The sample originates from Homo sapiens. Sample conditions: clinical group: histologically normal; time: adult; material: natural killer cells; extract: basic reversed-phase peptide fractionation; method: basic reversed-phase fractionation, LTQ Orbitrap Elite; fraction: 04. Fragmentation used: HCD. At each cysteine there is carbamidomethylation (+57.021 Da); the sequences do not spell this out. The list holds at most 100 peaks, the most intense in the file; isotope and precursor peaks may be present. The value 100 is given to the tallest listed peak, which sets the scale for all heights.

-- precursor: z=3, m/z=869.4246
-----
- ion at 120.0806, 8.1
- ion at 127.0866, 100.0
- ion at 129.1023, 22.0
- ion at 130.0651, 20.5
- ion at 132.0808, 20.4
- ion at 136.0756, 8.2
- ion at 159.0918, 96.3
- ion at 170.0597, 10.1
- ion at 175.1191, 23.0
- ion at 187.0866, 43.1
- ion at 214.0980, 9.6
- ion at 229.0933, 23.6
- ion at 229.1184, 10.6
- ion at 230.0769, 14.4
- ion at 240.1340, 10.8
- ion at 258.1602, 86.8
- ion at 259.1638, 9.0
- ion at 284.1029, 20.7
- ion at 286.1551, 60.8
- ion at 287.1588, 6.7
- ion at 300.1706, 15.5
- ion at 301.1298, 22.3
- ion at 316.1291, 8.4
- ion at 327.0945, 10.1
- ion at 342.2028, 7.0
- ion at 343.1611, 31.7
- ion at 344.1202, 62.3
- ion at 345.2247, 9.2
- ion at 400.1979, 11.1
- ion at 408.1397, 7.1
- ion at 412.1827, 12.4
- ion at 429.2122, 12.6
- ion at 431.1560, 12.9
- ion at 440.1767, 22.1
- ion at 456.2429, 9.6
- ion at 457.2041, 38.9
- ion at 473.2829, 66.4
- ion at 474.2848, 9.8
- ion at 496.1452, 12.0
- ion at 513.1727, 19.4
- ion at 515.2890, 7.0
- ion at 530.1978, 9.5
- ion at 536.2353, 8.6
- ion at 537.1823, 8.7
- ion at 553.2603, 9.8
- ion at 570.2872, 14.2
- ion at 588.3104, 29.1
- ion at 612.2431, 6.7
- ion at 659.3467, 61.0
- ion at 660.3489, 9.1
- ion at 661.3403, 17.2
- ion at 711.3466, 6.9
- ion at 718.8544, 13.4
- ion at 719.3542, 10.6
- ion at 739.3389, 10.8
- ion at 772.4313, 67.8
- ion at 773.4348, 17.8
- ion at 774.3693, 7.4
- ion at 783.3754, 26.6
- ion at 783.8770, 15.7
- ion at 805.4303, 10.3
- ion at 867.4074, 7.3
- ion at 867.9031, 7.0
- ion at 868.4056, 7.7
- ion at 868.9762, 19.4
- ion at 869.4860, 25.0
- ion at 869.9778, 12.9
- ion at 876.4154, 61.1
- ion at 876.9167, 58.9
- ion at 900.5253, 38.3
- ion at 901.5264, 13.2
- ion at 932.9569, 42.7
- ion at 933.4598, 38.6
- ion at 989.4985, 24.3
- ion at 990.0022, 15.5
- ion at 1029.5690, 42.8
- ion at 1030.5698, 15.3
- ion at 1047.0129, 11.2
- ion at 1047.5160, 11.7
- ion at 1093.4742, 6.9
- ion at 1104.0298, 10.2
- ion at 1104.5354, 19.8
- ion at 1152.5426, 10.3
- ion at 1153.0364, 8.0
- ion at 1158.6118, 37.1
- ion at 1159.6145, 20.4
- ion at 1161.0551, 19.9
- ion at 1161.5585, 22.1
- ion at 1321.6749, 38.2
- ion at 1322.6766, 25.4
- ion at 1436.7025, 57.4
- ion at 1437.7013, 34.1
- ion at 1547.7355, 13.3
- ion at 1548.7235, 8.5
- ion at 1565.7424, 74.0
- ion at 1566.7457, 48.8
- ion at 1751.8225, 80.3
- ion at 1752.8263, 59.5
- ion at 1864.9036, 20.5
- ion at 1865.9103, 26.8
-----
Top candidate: VWNNDLLWEDYEEKLADQAVR
Conf.: 99%
Modifications: none
Calculated monoisotopic mass: 2605.2449 Da
Mass error: +2.7 ppm
Backbone bonds with an ion: 18 of 20
Taxon: Homo sapiens
Measured neutral mass: 2605.252 Da
Interpreted peaks: immonium Y at 136.0756, immonium W at 159.0918, y1 at 175.1191, int. NN at 229.0933, int. DL at 229.1184, int. ND at 230.0769, a2 at 258.1602, a2 13C at 259.1638, b2 at 286.1551, b2 13C at 287.1588, int. LW at 300.1706, int. WN at 301.1298, int. WE at 316.1291, int. DLL at 342.2028, int. NDL at 343.1611, int. NND at 344.1202, y3 at 345.2247, b3 at 400.1979, int. EDY at 408.1397, int. LWE at 429.2122, int. WED at 431.1560, int. NDLL at 456.2429, int. NNDL at 457.2041, y4 at 473.2829, y4 13C at 474.2848, y9^2+ at 515.2890, int. WNND at 530.1978, int. EDYE at 537.1823, y5 at 588.3104, b5-NH3 at 612.2431, y6 at 659.3467, y6 13C at 660.3489, y11^2+ at 661.3403, y12^2+ at 718.8544, y12^2+ 13C at 719.3542, y7 at 772.4313, y7 13C at 773.4348, y13-H2O^2+ at 774.3693, y13^2+ at 783.3754, y13^2+ 13C at 783.8770, y14-H2O^2+ at 867.4074, y14-H2O^2+ 13C at 867.9031, y14-H2O^2+ 13C2 at 868.4056, y14^2+ at 876.4154, y14^2+ 13C at 876.9167, y8 at 900.5253, y8 13C at 901.5264, y15^2+ at 932.9569, y15^2+ 13C at 933.4598, y16^2+ at 989.4985, y16^2+ 13C at 990.0022, y9 at 1029.5690, y9 13C at 1030.5698, y17^2+ at 1047.0129, y17^2+ 13C at 1047.5160, y18^2+ at 1104.0298, y18^2+ 13C at 1104.5354, b9-H2O at 1152.5426, y10 at 1158.6118, y10 13C at 1159.6145, y19^2+ at 1161.0551, y19^2+ 13C at 1161.5585, y11 at 1321.6749, y11 13C at 1322.6766, y12 at 1436.7025, y12 13C at 1437.7013, y13-H2O at 1547.7355, y13 at 1565.7424, y13 13C at 1566.7457, y14 at 1751.8225, y14 13C at 1752.8263, y15 at 1864.9036, y15 13C at 1865.9103